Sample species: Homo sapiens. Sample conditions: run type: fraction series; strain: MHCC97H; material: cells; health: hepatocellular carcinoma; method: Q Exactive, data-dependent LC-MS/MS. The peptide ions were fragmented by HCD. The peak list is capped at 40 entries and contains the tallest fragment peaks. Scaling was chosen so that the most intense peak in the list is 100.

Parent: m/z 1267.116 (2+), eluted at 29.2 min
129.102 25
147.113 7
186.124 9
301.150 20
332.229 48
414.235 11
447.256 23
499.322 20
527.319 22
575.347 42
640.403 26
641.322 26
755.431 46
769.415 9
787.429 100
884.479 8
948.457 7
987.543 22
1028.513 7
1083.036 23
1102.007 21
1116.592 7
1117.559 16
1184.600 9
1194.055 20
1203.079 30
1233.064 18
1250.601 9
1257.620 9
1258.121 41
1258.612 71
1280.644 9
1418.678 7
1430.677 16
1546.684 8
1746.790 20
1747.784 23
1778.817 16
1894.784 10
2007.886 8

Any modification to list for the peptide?
Yes, list carbamidomethylation on C10 and carbamidomethylation on C11.

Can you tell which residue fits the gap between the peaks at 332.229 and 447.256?
The gap comes to 115.027. The residue that fits is aspartate (D), residue mass 115.027.

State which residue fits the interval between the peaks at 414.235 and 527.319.
The residue matching the gap of 113.084 is leucine or isoleucine (L/I), residue mass 113.084.

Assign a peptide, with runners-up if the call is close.
1. KGDILLDENC(cam)C(cam)VESLPDKDGKK (prob. 99%)

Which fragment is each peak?
y(1)-H2O = 129.102, y(1) = 147.113, b(2) = 186.124, b(3) = 301.150, y(3) = 332.229, b(4) = 414.235, y(4) = 447.256, a(5) = 499.322, b(5) = 527.319, y(5) = 575.347, b(6) = 640.403, int. PDKDGK = 641.322, b(7) = 755.431, y(7)-H2O = 769.415, y(7) = 787.429, b(8) = 884.479, y(9) = 987.543, y(10) = 1116.592, b(21) 2+ = 1194.055, y(21) 2+ = 1203.079, precursor-H2O 2+ = 1258.121, precursor-NH3 2+ = 1258.612, b(13) = 1546.684, b(15) = 1746.790, b(15) isotope = 1747.784, y(15) = 1778.817

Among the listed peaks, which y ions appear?
y1, y3, y4, y5, y7, y9, y10, y15 and y21.

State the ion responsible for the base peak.
The annotation at m/z 787.429 is y(7), which stands for the last 7 residues (PDKDGKK), charge 1+.

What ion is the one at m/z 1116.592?
Ion y(10) is the peak at m/z 1116.592: the last 10 residues (ESLPDKDGKK), charge 1+.

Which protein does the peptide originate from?
Switch-associated protein 70 (SWAP70, Q9UH65), residues 251 to 272.